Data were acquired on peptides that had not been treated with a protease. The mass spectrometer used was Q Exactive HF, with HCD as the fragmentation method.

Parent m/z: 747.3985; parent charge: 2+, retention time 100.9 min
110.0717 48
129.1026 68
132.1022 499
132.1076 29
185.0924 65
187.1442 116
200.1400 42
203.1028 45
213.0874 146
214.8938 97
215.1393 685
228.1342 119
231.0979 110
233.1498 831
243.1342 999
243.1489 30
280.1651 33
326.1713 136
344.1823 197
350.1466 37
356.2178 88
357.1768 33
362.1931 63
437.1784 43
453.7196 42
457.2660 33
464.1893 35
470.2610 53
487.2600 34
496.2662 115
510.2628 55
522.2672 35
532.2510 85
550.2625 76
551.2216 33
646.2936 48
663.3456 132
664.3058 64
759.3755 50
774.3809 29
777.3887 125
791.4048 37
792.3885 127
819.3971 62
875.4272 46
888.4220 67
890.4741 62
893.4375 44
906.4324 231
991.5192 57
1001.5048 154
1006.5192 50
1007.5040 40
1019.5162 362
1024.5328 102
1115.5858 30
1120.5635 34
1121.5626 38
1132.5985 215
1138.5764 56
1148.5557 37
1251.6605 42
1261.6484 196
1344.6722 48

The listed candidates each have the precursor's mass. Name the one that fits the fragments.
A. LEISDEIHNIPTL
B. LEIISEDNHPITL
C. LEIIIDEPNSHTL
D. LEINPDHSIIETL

Best fit: D

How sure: secure, 99%
Peak labels:
| m/z | ion |
|---|---|
| 110.0717 | imm(H) |
| 132.1022 | y1+ |
| 185.0924 | internal PD-CO |
| 200.1400 | internal IN-CO |
| 203.1028 | internal ET-CO |
| 213.0874 | internal PD |
| 215.1393 | a2+ |
| 228.1342 | internal IN |
| 231.0979 | internal ET |
| 233.1498 | y2+ |
| 243.1342 | b2+ |
| 344.1823 | y3-H2O+ |
| 350.1466 | internal PDH |
| 356.2178 | b3+ |
| 357.1768 | internal EIN |
| 362.1931 | y3+ |
| 437.1784 | internal PDHS |
| 453.7196 | b8++ |
| 457.2660 | y4-H2O+ |
| 464.1893 | internal NPDH |
| 470.2610 | b4+ |
| 510.2628 | b9++ |
| 550.2625 | internal PDHSI |
| 663.3456 | internal PDHSII |
| 791.4048 | a7+ |
| 819.3971 | b7+ |
| 888.4220 | b8-H2O+ |
| 906.4324 | b8+ |
| 991.5192 | a9+ |
| 1001.5048 | b9-H2O+ |
| 1006.5192 | y9-H2O+ |
| 1019.5162 | b9+ |
| 1024.5328 | y9+ |
| 1120.5635 | y10-H2O+ |
| 1121.5626 | y10-H2O+ isotope |
| 1132.5985 | b10+ |
| 1138.5764 | y10+ |
| 1251.6605 | y11+ |
| 1261.6484 | b11+ |
| 1344.6722 | b12-H2O+ |